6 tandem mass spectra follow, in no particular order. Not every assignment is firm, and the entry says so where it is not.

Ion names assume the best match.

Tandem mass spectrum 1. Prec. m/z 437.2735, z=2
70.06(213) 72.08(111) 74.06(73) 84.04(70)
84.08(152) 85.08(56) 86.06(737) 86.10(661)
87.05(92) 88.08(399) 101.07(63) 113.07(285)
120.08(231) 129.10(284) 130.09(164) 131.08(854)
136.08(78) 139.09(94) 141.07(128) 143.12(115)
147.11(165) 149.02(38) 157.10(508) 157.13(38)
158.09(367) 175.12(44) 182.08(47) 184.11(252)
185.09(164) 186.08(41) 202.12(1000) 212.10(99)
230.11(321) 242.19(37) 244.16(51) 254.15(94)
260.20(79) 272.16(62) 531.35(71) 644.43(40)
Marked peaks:
* 147.11 = y(1) +K
* 260.20 = y(2) +I
* 531.35 = y(5) +SAL
* 644.43 = y(6) +I
* 230.11 = b(2) +QT
* 129.10 = y(1)-H2O
* 130.09 = y(1)-NH3
* 242.19 = y(2)-H2O
* 212.10 = b(2)-H2O
* 101.07 = a(1)
* 202.12 = a(2)
* 254.15 = internal ISA-H2O
* 272.16 = internal ISA
* 74.06 = imm(T)
* 84.04 = imm(Q-NH3)
* 84.08 = imm(K-NH3)
* 86.10 = imm(L/I)
Best candidate: QTISALIK
Confidence in the match: 0.70
Close rivals: something else (0.30)

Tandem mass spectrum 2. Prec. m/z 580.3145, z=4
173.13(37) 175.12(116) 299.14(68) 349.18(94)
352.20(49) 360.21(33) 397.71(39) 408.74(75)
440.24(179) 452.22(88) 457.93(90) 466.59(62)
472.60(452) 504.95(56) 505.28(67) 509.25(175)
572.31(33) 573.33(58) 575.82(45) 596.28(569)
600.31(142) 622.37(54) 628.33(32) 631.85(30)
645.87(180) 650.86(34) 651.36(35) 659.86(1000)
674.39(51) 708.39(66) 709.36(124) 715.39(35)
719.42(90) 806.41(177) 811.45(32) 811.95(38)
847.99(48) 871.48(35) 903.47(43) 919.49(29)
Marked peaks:
* 175.12 = y(1) +R
* 452.22 = y(4) +GGY
* 509.25 = y(5) +G
* 596.28 = y(6) +S
* 709.36 = y(7) +I
* 806.41 = y(8) +P
* 903.47 = y(9) +P
* 811.45 = y(16)++
* 600.31 = b(4)
* 349.18 = b(5)++ +P
* 397.71 = b(6)++ +P
* 575.82 = b(9)++ +SLR
* 659.86 = b(11)++ +PA
* 440.24 = b(11)+++
* 708.39 = b(12)++ +P
* 472.60 = b(12)+++
* 504.95 = b(13)+++ +P
* 650.86 = b(11)-H2O++
* 651.36 = b(11)-NH3++
* 572.31 = a(4)
* 573.33 = internal PAPPPI
* 622.37 = internal PSLRPA
* 505.28 = b(13)+++ M+1
* 811.95 = y(16)++ M+1
Best candidate: [+57.0215]-RKEEPPSLRPAPPPISGGGYR
Confidence in the match: 0.45
Close rivals: RKE[+57.0215]EPPSLRPAPPPISGGGYR (0.10); RKEE[+57.0215]PPSLRPAPPPISGGGYR (0.10); RK[+57.0215]EEPPSLRPAPPPISGGGYR (0.05); something else (0.30)

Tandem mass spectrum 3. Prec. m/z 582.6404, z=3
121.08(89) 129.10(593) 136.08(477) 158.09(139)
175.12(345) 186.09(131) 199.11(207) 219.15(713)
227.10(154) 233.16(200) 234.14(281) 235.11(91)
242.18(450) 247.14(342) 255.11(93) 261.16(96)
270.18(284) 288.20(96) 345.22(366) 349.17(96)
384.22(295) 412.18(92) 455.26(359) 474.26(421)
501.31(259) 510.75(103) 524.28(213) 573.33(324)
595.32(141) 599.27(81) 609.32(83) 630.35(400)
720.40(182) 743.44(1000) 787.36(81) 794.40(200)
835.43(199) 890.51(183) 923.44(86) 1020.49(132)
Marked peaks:
* 234.14 = y(2) +SK
* 349.17 = y(3) +D
* 609.32 = y(5) +FI
* 794.40 = y(7) +GQ
* 923.44 = y(8) +E
* 1020.49 = y(9) +P
* 510.75 = y(9)++
* 270.18 = b(2) +[+57.0215]-VL
* 384.22 = b(3) +N
* 455.26 = b(4) +A
* 524.28 = b(5)-H2O
* 595.32 = b(6)-H2O
* 129.10 = a(1)
* 242.18 = a(2)
* 412.18 = internal PEGQ
Best candidate: [+57.0215]-VLNASAIPEGQFIDSK
Confidence in the match: 0.75
Close rivals: something else (0.25)

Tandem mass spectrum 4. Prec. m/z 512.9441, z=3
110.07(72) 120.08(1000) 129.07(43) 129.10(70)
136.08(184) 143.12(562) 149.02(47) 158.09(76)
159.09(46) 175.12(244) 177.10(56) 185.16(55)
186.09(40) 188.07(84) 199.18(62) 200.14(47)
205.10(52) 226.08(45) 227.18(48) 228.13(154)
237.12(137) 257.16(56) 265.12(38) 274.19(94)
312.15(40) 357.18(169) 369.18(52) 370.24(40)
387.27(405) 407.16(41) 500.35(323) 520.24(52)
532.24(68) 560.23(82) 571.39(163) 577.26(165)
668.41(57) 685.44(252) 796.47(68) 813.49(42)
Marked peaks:
* 175.12 = y(1) +R
* 274.19 = y(2) +V
* 387.27 = y(3) +L
* 500.35 = y(4) +I
* 571.39 = y(5) +A
* 685.44 = y(6) +N
* 813.49 = y(7) +Q
* 228.13 = b(2) +[+57.0215]-LG
* 357.18 = b(3) +E
* 520.24 = b(4) +Y
* 577.26 = b(5) +G
* 158.09 = y(1)-NH3
* 257.16 = y(2)-NH3
* 370.24 = y(3)-NH3
* 668.41 = y(6)-NH3
* 796.47 = y(7)-NH3
* 143.12 = a(1)
* 200.14 = a(2)
* 177.10 = internal GF-CO
* 186.09 = internal NA
* 199.18 = internal IL-CO
* 205.10 = internal GF
* 227.18 = internal IL
* 407.16 = internal GEYG
* 120.08 = imm(F)
* 136.08 = imm(Y)
Best candidate: [+57.0215]-LGEYGFQNAILVR
Confidence in the match: 0.50
Close rivals: [+57.0215]-LGEYGFQNALIVR (0.25); something else (0.25)

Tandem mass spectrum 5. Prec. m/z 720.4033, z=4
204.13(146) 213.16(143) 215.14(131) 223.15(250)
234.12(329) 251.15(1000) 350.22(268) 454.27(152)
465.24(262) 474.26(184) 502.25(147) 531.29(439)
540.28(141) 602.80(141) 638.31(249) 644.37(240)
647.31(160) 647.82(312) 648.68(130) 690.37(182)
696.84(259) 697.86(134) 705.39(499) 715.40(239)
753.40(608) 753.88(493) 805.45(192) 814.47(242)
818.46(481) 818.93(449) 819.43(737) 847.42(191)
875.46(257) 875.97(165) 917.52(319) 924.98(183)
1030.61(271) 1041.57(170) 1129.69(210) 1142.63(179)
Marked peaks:
* 204.13 = y(2) +GK
* 454.27 = y(4) +HL
* 705.39 = y(6) +GH[+57.0215]
* 818.46 = y(7) +L
* 917.52 = y(8) +V
* 1030.61 = y(9) +I
* 1129.69 = y(10) +V
* 805.45 = y(21)+++
* 251.15 = b(2) +LH
* 350.22 = b(3) +V
* 465.24 = b(4) +D
* 753.40 = b(13)++
* 818.93 = b(14)++ +M
* 875.46 = b(15)++ +I
* 924.98 = b(16)++ +V
* 602.80 = b(10)-NH3++
* 223.15 = a(2)
* 213.16 = internal IV
* 502.25 = internal LGH[+57.0215]H
* 819.43 = b(14)++ M+1
Best candidate: LHVDPENFRLLGNMIVIVLGH[+57.0215]HLGK
Confidence in the match: 0.65
Close rivals: LHVDPENFRLLGNMIVIVLGHH[+57.0215]LGK (0.10); something else (0.25)

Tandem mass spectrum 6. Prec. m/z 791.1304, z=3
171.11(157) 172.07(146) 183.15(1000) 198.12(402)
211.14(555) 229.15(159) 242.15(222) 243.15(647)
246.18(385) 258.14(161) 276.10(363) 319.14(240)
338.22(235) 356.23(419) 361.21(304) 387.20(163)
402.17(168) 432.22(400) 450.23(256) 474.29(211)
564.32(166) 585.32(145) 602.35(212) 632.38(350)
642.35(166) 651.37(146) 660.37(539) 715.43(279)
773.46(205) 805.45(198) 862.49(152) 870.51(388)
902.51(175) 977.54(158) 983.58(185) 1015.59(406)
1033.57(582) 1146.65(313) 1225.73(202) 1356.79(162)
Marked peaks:
* 246.18 = y(2) +VK
* 361.21 = y(3) +D
* 474.29 = y(4) +I
* 602.35 = y(5) +Q
* 715.43 = y(6) +L
* 1033.57 = y(9) +GNF
* 1146.65 = y(10) +I
* 1356.79 = y(12) +PI
* 243.15 = b(2) +[+57.0215]-GK
* 356.23 = b(3) +L
* 805.45 = b(8)
* 902.51 = b(9) +P
* 1015.59 = b(10) +L
* 1225.73 = b(12) +PI
* 229.15 = y(2)-NH3
* 585.32 = y(5)-NH3
* 338.22 = b(3)-H2O
* 171.11 = internal IG
* 172.07 = internal GN
* 183.15 = internal LP-CO
* 211.14 = internal LP
* 242.15 = internal LQ
* 319.14 = internal GNF
* 432.22 = internal IGNF
Best candidate: [+57.0215]-GKLPPGPTPLPIIGNFLQIDVK
Confidence in the match: 0.70
Close rivals: something else (0.30)

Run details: Runs compare knockout and wild-type samples across two acquisition batches. The later batch pairs liver and lung samples from individual knockout and wild-type animals; the earlier batch splits samples into H and L groups. Proteins were proteolysed with trypsin. Fragmentation mode: HCD.